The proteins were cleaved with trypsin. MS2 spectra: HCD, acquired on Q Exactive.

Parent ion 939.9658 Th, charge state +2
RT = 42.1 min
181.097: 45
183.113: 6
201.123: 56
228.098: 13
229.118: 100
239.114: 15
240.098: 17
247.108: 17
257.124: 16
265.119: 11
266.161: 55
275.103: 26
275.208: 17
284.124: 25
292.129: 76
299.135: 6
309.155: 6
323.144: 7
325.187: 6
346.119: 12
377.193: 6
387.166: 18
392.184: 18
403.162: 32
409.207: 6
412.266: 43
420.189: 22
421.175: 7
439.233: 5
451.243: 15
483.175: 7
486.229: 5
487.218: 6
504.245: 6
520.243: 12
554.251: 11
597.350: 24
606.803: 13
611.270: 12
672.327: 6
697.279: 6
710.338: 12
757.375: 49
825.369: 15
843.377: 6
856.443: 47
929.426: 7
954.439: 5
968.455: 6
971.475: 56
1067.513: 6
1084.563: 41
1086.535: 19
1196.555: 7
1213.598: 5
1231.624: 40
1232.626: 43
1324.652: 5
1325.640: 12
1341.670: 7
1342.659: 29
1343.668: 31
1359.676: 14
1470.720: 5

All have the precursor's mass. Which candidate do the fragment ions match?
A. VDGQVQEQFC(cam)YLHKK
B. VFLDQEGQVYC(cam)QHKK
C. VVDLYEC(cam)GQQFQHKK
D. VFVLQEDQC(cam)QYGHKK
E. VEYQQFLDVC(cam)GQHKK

E; VEYQQFLDVC(cam)GQHKK. How many b and y ions does each candidate match? 2 for A, 2 for B, 2 for C, 2 for D and 12 for E.

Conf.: 0.99
Marked peaks:
a2: 201.123
b2: 229.118
int(QQ): 257.124
int(HK): 266.161
y2: 275.208
int(YQ): 292.129
int(GQH): 323.144
int(C(cam)GQ): 346.119
b3: 392.184
int(EYQ-H2O): 403.162
y3: 412.266
int(YQQ): 420.189
int(EYQ): 421.175
int(GQHK): 451.243
int(C(cam)GQH): 483.175
int(QFLD): 504.245
b4: 520.243
y5: 597.350
y6: 757.375
y7: 856.443
y8-NH3: 954.439
y8: 971.475
y9-NH3: 1067.513
y9: 1084.563
y10-H2O: 1213.598
y10: 1231.624
y10 13C: 1232.626
y11-H2O: 1341.670
y11-NH3: 1342.659
y11-NH3 13C: 1343.668
y11: 1359.676
y12-NH3: 1470.720